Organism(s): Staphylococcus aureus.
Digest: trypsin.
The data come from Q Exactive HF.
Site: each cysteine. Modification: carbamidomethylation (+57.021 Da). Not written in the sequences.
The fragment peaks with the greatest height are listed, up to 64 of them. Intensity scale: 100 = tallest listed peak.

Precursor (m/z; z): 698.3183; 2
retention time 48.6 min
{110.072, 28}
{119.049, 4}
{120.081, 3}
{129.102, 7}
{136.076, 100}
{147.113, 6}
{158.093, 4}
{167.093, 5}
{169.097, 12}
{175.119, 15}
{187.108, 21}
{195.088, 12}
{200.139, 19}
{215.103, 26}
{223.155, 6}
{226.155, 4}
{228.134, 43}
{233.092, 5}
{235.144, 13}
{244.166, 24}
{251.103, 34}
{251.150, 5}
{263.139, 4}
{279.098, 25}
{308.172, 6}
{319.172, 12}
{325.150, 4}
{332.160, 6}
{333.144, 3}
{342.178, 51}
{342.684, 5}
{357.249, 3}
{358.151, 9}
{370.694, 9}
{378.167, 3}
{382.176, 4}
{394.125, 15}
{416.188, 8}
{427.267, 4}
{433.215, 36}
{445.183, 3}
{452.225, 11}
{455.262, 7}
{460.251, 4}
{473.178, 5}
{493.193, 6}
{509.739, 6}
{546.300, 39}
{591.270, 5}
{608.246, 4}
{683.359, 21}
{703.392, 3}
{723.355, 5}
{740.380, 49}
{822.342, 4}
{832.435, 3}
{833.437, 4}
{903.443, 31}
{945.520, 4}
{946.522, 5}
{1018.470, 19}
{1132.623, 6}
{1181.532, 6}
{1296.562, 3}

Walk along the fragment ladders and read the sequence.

The precursor at m/z 698.3183 with charge 2+ has a neutral mass of 1394.622 Da.

From the C-terminus, the y series, with water plus one proton (19.018) as its origin:
y1 175.119: +156.101 = R
y3 319.172: +144.053 = tentatively G + S, order unknown
y4 433.215: +114.043 = N
y5 546.300: +113.085 = L/I
y6 683.359: +137.059 = H
y7 740.380: +57.021 = G
y8 903.443: +163.063 = Y
y9 1018.470: +115.027 = D
y10 1181.532: +163.062 = Y
y11 1296.562: +115.030 = D
From: last y ion; to: whole peptide (MH+); difference: 99.07 = V

b ladder (N-terminus first), start = proton (1.007):
b2 215.103: +214.096 = tentatively D + V, order unknown
b3 378.167: +163.064 = Y
b4 493.193: +115.026 = D

Reading, N- to C-terminus: VDYDYGHLN<144.053>R (unresolved stretches are given as masses). L = Leu or Ile.

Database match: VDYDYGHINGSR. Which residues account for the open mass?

144.053: GS, 144.053 by calculation
The whole peptide comes to 1394.621 Da, against 1394.622 measured.

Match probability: 99%
Annotation: H immonium = 110.072 | Y immonium = 136.076 | y1-17 = 158.093 | int(GH-28) = 167.093 | y1 = 175.119 | a2 = 187.108 | int(GH) = 195.088 | int(IN-28) = 200.139 | b2 = 215.103 | int(HI-28) = 223.155 | int(IN) = 228.134 | int(DY-28) = 251.103 | int(HI) = 251.150 | int(DY) = 279.098 | int(GHI) = 308.172 | y3 = 319.172 | int(YGH) = 358.151 | y7(2+) = 370.694 | b3 = 378.167 | int(DYD) = 394.125 | y4-17 = 416.188 | y4 = 433.215 | y8(2+) = 452.225 | int(DYGH) = 473.178 | b4 = 493.193 | y9(2+) = 509.739 | y5 = 546.300 | y10(2+) = 591.270 | y6 = 683.359 | y7-17 = 723.355 | y7 = 740.380 | y8 = 903.443 | y9 = 1018.470 | y10 = 1181.532 | y11 = 1296.562